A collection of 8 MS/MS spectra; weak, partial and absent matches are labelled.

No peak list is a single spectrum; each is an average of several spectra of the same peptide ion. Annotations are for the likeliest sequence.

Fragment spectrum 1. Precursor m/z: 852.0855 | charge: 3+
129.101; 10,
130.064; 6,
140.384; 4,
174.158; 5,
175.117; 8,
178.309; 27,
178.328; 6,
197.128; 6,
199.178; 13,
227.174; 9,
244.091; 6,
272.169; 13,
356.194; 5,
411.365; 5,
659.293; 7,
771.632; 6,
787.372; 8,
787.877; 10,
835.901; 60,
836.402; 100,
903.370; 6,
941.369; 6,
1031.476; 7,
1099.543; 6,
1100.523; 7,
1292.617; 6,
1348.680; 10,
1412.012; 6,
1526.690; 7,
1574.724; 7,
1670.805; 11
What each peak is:
| m/z | ion |
|---|---|
| 175.117 | y1 |
| 272.169 | y2 |
| 659.293 | y6 |
| 903.370 | y8 |
| 1031.476 | y9 |
| 787.372 | y14^2+ |
| 1670.805 | y15 |
| 835.901 | y15^2+ |
| 227.174 | b2 |
| 199.178 | a2 |
| 787.877 | y14^2+ isotope |
| 836.402 | y15^2+ isotope |
Rank 1: LLN(+0.98)ENN(+0.98)ALPPLANFKDESGNEPR, probability 0.25; or LLNEN(+0.98)N(+0.98)ALPPLANFKDESGNEPR, probability 0.25; or LLN(+0.98)EN(+0.98)NALPPLANFKDESGNEPR, probability 0.25; or LLNENN(+0.98)ALPPLAN(+0.98)FKDESGNEPR, probability 0.05
Same sequence; the site is what is uncertain.

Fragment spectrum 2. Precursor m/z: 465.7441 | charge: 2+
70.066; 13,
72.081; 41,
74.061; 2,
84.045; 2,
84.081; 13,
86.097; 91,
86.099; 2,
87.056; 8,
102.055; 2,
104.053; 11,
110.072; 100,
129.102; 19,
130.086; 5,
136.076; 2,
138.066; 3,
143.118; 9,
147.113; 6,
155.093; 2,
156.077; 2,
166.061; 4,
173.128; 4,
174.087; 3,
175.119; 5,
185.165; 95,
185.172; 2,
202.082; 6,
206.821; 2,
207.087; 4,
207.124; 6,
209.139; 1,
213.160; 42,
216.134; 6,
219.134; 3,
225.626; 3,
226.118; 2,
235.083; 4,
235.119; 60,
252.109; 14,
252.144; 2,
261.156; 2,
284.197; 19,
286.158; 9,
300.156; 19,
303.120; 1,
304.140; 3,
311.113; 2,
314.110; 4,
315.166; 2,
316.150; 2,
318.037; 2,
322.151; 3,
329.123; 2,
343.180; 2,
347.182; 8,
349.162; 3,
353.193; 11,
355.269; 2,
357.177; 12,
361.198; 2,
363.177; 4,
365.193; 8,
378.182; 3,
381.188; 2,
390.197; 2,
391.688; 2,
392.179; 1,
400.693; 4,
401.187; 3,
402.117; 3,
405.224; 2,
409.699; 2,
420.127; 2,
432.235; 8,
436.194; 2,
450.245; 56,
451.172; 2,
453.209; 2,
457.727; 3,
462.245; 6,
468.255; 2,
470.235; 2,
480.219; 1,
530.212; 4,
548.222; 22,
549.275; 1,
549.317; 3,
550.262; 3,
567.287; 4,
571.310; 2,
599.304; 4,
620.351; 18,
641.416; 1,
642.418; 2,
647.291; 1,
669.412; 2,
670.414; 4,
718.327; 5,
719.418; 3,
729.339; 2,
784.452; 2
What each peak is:
| m/z | ion |
|---|---|
| 147.113 | y1 |
| 451.172 | y3 |
| 548.222 | y4 |
| 647.291 | y5 |
| 718.327 | y6 |
| 213.160 | b2 |
| 284.197 | b3 |
| 129.102 | y1-H2O |
| 130.086 | y1-NH3 |
| 216.134 | y2-H2O |
| 530.212 | y4-H2O |
| 185.165 | a2 |
| 402.117 | internal PH(+79.97)S |
| 70.066 | immonium P |
| 72.081 | immonium V |
| 84.081 | immonium K-NH3 |
| 86.097 | immonium L/I |
| 110.072 | immonium H |
Rank 1: LVAVPH(+79.97)SK, probability 0.99
Formula: C39H68N11O13P

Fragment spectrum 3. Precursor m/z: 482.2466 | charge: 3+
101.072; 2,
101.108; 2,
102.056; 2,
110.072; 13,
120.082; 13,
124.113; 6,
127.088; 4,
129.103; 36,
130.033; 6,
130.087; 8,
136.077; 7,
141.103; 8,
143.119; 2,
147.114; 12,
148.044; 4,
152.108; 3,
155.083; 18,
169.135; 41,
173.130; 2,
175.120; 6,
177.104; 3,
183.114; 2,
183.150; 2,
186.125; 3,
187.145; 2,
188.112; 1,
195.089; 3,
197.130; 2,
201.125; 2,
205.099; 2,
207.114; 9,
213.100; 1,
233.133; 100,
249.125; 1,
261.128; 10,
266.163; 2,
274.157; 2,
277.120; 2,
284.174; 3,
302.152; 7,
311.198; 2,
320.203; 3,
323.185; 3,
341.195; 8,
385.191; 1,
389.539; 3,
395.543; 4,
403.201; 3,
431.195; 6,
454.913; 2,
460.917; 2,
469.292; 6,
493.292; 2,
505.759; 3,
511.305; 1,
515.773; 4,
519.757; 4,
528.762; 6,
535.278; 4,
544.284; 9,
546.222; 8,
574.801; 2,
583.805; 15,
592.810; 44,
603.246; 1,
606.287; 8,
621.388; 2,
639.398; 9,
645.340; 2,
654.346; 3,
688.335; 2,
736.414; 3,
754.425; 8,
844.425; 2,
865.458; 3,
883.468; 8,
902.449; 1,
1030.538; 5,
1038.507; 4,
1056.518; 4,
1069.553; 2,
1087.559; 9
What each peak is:
| m/z | ion |
|---|---|
| 147.114 | y1 |
| 284.174 | y2 |
| 341.195 | y3 |
| 469.292 | y4 |
| 639.398 | y6 |
| 320.203 | y6^2+ |
| 754.425 | y7 |
| 883.468 | y8 |
| 1030.538 | y9 |
| 515.773 | y9^2+ |
| 1087.559 | y10 |
| 544.284 | y10^2+ |
| 592.810 | y11^2+ |
| 395.543 | y11^3+ |
| 261.128 | b2 |
| 129.103 | y1-H2O |
| 130.087 | y1-NH3 |
| 266.163 | y2-H2O |
| 323.185 | y3-H2O |
| 736.414 | y7-H2O |
| 865.458 | y8-H2O |
| 1069.553 | y10-H2O |
| 535.278 | y10-H2O^2+ |
| 583.805 | y11-H2O^2+ |
| 197.130 | b2-CH4SO |
| 233.133 | a2 |
| 460.917 | precursor-CH4SO^3+ |
| 127.088 | internal PG-CO |
| 155.083 | internal PG |
| 177.104 | internal GF-CO |
| 186.125 | internal KG |
| 195.089 | internal GH |
| 205.099 | internal GF |
| 249.125 | internal FE-CO |
| 277.120 | internal FE |
| 302.152 | internal PGF |
| 431.195 | internal PGFE |
| 546.222 | internal PGFED |
| 603.246 | internal PGFEDG |
| 101.108 | immonium K |
| 102.056 | immonium E |
| 110.072 | immonium H |
| 120.082 | immonium F |
Rank 1: M(+15.99)IPGFEDGIKGHK, probability 0.99
Formula: C64H101N17O19S

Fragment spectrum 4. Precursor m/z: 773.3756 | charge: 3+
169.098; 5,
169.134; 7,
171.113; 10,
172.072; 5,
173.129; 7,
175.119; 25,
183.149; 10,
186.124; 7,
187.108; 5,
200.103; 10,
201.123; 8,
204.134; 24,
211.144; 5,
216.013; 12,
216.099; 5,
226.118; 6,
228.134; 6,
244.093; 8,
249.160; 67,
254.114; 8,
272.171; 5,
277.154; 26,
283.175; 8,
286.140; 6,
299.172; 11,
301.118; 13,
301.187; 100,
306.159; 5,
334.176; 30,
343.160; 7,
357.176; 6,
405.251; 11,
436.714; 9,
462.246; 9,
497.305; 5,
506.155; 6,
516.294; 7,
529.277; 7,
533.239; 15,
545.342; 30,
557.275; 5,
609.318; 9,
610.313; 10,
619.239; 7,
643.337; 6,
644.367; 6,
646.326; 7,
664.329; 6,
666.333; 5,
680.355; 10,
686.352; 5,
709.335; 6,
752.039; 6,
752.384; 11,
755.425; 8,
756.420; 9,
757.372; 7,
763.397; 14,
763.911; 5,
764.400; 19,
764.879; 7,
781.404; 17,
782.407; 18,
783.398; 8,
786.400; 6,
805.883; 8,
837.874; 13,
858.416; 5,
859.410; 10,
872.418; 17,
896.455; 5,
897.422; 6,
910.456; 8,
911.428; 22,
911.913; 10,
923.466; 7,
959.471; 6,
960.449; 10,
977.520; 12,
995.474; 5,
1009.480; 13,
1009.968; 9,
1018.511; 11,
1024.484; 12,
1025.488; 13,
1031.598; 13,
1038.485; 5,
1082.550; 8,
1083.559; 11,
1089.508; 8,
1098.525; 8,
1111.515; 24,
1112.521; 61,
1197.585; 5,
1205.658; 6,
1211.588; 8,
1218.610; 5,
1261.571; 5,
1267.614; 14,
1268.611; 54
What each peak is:
| m/z | ion |
|---|---|
| 204.134 | y2 |
| 301.187 | y3 |
| 497.305 | y5 |
| 249.160 | y5^2+ |
| 644.367 | y6 |
| 910.456 | y8 |
| 529.277 | y9^2+ |
| 643.337 | y11^2+ |
| 786.400 | y14^2+ |
| 506.155 | b4 |
| 619.239 | b5 |
| 1261.571 | b11 |
| 837.874 | b14^2+ |
| 911.428 | b15^2+ |
| 1009.480 | b17^2+ |
| 186.124 | y2-H2O |
| 187.108 | y2-NH3 |
| 283.175 | y3-H2O |
| 755.425 | y7-H2O |
| 1267.614 | y11-H2O |
| 1268.611 | y11-NH3 |
| 1082.550 | b10-CH4SO |
| 1197.585 | b11-CH4SO |
| 752.039 | precursor-CH4SO^3+ |
| 357.176 | internal DQL |
| 752.384 | precursor-CH4SO^3+ isotope |
| 1009.968 | b17^2+ isotope |
Rank 1: M(+15.99)DDQLKQSALDFHEFPVPGK, probability 0.99
Formula: C103H156N26O33S

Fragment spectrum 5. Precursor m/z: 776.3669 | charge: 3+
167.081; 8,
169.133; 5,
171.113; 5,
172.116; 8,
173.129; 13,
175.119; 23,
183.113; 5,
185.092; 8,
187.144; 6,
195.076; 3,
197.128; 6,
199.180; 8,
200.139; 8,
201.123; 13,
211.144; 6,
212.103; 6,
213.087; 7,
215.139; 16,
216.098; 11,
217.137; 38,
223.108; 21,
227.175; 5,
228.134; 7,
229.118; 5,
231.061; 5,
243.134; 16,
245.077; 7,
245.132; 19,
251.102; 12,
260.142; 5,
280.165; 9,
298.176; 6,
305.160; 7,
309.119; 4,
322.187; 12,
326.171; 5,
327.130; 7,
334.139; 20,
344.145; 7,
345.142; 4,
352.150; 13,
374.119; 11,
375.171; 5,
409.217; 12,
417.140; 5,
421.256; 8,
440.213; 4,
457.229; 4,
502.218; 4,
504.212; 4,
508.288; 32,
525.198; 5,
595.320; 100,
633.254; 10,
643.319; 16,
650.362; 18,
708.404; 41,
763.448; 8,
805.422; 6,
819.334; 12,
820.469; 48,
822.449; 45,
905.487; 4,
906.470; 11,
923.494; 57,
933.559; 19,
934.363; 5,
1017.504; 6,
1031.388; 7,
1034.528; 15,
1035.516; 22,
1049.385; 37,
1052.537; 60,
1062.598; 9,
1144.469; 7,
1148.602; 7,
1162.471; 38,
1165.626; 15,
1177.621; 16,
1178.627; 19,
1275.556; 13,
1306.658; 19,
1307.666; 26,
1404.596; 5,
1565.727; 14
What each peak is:
| m/z | ion |
|---|---|
| 175.119 | y1 |
| 322.187 | y2 |
| 421.256 | y3 |
| 508.288 | y4 |
| 595.320 | y5 |
| 708.404 | y6 |
| 822.449 | y7 |
| 923.494 | y8 |
| 1052.537 | y9 |
| 1165.626 | y10 |
| 260.142 | b2 |
| 375.171 | b3 |
| 504.212 | b4 |
| 633.254 | b5 |
| 819.334 | b6 |
| 934.363 | b7 |
| 1049.385 | b8 |
| 525.198 | b8^2+ |
| 1162.471 | b9 |
| 1275.556 | b10 |
| 1404.596 | b11 |
| 305.160 | y2-NH3 |
| 805.422 | y7-NH3 |
| 905.487 | y8-H2O |
| 906.470 | y8-NH3 |
| 1034.528 | y9-H2O |
| 1035.516 | y9-NH3 |
| 1148.602 | y10-NH3 |
| 1144.469 | b9-H2O |
| 173.129 | internal LS-CO |
| 183.113 | internal LS-H2O |
| 199.180 | internal II-CO |
| 200.139 | internal NL-CO |
| 201.123 | internal LS |
| 215.139 | internal IE-CO |
| 216.098 | internal TN |
| 227.175 | internal II |
| 228.134 | internal NL |
| 229.118 | internal DI |
| 231.061 | internal N(+0.98)D |
| 243.134 | internal IE |
| 245.077 | internal DE |
| 327.130 | internal ETN-H2O |
| 344.145 | internal N(+0.98)DI |
| 345.142 | internal ETN |
| 374.119 | internal DEE |
| 417.140 | internal WN(+0.98)D |
| 457.229 | internal N(+0.98)DII |
| 502.218 | internal KDEE |
Rank 1: MKDEEWN(+0.98)DIIETNLSSVFR, probability 0.99
Formula: C101H155N25O36S

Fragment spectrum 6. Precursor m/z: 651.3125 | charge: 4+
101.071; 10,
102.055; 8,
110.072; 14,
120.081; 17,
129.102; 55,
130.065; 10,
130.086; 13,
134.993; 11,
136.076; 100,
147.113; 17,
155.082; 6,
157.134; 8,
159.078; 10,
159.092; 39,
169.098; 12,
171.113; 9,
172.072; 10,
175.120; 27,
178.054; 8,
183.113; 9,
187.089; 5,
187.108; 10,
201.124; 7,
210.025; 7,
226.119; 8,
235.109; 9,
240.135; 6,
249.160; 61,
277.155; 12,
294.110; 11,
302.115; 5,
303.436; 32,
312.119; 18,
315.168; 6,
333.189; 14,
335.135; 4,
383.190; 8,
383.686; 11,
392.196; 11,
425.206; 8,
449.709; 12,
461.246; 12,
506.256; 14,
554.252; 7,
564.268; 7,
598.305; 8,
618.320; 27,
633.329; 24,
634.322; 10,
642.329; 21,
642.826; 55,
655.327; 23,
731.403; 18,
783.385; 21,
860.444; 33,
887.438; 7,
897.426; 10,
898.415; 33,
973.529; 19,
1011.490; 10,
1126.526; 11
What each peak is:
| m/z | ion |
|---|---|
| 175.120 | y1 |
| 333.189 | y3 |
| 461.246 | y4 |
| 598.305 | y5 |
| 655.327 | y6 |
| 783.385 | y7 |
| 392.196 | y7^2+ |
| 898.415 | y8 |
| 449.709 | y8^2+ |
| 1011.490 | y9 |
| 506.256 | y9^2+ |
| 1126.526 | y10 |
| 277.155 | b2 |
| 383.190 | y7-H2O^2+ |
| 383.686 | y7-NH3^2+ |
| 249.160 | a2 |
| 159.078 | internal SA |
| 172.072 | internal GN |
| 302.115 | internal WD |
| 335.135 | internal YGN |
| 101.071 | immonium Q |
| 110.072 | immonium H |
| 136.076 | immonium Y |
| 159.092 | immonium W |
Rank 1: LYGNLDKTQADAWDIN(+0.98)QGHQSAR, probability 0.90
Formula: C111H168N34O39

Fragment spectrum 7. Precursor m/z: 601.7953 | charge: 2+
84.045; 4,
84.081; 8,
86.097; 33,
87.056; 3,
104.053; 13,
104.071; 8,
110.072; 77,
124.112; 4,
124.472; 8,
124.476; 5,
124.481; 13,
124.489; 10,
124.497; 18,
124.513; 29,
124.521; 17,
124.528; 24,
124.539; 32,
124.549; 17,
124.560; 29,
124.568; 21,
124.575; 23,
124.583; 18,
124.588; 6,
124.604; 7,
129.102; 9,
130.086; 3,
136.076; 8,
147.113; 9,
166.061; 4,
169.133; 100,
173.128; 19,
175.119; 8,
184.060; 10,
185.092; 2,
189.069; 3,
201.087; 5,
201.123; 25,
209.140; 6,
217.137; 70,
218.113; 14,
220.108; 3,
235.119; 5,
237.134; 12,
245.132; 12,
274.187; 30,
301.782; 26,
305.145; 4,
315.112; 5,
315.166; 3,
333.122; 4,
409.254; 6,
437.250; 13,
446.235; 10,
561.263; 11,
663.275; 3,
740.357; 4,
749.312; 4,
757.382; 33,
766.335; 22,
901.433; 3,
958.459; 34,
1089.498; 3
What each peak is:
| m/z | ion |
|---|---|
| 147.113 | y1 |
| 446.235 | y4 |
| 561.263 | y5 |
| 901.433 | y9 |
| 958.459 | y10 |
| 1089.498 | y11 |
| 245.132 | b2 |
| 129.102 | y1-H2O |
| 130.086 | y1-NH3 |
| 201.123 | y2-NH3 |
| 315.166 | y3-NH3 |
| 740.357 | y7-NH3 |
| 217.137 | a2 |
| 333.122 | internal MGGS |
| 84.081 | immonium K-NH3 |
| 86.097 | immonium L/I |
| 87.056 | immonium N |
| 104.053 | immonium M |
Rank 1: LMGGSPVDNNAK, probability 0.99
Formula: C49H83N15O18S

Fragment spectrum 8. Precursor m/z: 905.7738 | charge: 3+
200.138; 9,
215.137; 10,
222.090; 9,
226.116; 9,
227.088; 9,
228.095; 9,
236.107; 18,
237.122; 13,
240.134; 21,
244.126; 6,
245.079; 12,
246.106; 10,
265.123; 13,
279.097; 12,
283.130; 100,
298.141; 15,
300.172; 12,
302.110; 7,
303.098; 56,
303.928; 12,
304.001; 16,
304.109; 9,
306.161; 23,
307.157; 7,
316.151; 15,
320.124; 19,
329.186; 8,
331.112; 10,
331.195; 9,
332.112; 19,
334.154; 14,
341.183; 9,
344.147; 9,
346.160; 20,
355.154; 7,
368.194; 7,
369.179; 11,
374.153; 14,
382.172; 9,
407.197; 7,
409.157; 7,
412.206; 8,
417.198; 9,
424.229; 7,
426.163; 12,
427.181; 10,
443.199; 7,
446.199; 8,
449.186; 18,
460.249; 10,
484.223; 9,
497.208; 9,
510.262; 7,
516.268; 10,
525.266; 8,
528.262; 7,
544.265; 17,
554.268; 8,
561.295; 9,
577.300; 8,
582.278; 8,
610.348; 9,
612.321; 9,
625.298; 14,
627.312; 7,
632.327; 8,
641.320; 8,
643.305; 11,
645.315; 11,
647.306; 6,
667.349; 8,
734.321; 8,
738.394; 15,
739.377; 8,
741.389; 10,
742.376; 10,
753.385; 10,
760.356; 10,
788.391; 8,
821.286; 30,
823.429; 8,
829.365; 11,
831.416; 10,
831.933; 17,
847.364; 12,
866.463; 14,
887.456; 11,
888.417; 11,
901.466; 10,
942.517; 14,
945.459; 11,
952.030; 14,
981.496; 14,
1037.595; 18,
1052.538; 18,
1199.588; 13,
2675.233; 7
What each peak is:
| m/z | ion |
|---|---|
| 283.130 | y2 |
| 554.268 | y5 |
| 641.320 | y6 |
| 316.151 | b3 |
| 544.265 | b5 |
| 645.315 | b6 |
| 760.356 | b7 |
| 847.364 | b8 |
| 981.496 | b18^2+ |
| 265.123 | y2-H2O |
| 298.141 | b3-H2O |
| 427.181 | b4-H2O |
| 627.312 | b6-H2O |
| 829.365 | b8-H2O |
| 516.268 | a5 |
| 228.095 | internal STG-H2O |
| 246.106 | internal STG |
| 332.112 | internal SDE |
| 344.147 | internal DEV |
| 443.199 | internal PMVD |
Rank 1: LSDEVTDSPMVDKSWTGLISTGITY, probability 0.90
Formula: C119H187N27O43S

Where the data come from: The sample comes from Escherichia coli. Peptide fragmentation: HCD.